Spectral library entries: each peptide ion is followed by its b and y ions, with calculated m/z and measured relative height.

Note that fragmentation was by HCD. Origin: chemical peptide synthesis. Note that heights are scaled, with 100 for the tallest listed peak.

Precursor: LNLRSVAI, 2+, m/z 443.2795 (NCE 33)
228.134	67	b2
341.218	3	b3
342.214	9	b6(2+)
545.341	100	y5
658.425	94	y6
754.457	2	b7
772.468	47	y7

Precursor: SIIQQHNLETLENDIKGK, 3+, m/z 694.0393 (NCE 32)
147.113	11	y1
201.123	100	b2
204.134	31	y2
314.207	15	b3
332.229	38	y3
337.695	2	y6(2+)
402.217	2	y7(2+)
411.217	3	b7(2+)
442.266	3	b4
445.313	25	y4
458.759	12	y8(2+)
467.759	10	b8(2+)
509.282	8	y9(2+)
532.280	7	b9(2+)
560.340	12	y5
573.804	11	y10(2+)
582.804	9	b10(2+)
674.383	45	y6
707.383	7	b6
755.897	21	y13(2+)
803.426	60	y7
818.402	2	b14(2+)
819.926	10	y14(2+)
821.426	16	b7
874.944	13	b15(2+)
883.955	17	y15(2+)
916.510	23	y8
934.510	18	b8
940.497	61	y16(2+)
1017.557	39	y9
1063.553	15	b9
1146.600	27	y10
1164.601	7	b10
1259.684	5	y11
1373.727	7	y12

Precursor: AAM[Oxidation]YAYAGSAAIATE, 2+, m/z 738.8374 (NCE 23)
148.060	81	y1
249.108	100	y2
290.117	20	b3
320.145	41	y3
453.180	27	b4
504.266	12	y5
524.217	49	b5
687.281	38	b6
719.357	14	y8
758.318	27	b7
790.394	16	y9
953.457	22	y10
973.408	30	b10
1044.446	57	b11
1157.530	31	b12
1228.567	17	b13

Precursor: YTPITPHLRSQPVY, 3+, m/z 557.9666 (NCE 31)
182.081	73	y1
265.118	100	b2
281.150	7	y2
378.202	46	y3
500.272	39	y8(2+)
548.799	45	y9(2+)
599.322	37	y10(2+)
647.849	3	b11(2+)
655.864	7	y11(2+)
696.375	5	b12(2+)
704.391	100	y12(2+)
745.909	3	b13(2+)
749.394	10	y6
754.915	7	y13(2+)
862.478	13	y7
999.537	8	y8
1096.590	81	y9
1197.637	28	y10
1310.722	3	y11